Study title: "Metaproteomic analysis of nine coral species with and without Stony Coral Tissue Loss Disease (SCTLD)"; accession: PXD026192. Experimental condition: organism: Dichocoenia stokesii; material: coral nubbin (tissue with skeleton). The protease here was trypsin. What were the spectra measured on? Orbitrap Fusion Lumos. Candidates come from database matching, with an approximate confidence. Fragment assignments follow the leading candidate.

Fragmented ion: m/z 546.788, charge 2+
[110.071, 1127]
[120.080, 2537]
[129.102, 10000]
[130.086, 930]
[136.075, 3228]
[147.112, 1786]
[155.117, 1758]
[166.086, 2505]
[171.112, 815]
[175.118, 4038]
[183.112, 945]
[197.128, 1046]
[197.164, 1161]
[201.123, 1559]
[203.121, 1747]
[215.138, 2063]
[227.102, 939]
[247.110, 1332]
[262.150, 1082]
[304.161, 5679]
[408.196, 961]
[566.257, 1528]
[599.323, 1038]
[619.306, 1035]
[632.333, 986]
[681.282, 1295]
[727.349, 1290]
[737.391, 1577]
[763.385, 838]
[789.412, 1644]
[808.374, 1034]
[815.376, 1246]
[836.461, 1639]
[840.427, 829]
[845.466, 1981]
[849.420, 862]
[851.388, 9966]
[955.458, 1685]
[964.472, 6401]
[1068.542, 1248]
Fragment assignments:
  175.118 y1
  304.161 y2
  566.257 y4
  681.282 y5
  851.388 y7
  964.472 y8
  789.412 b7
  120.080 F immonium
Peptide candidates:
1) KLGLDFDER | 99%
Intensity explained: 39%; Backbone bonds with an ion: 6 of 8; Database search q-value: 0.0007; Precursor neutral mass: 1091.561 Da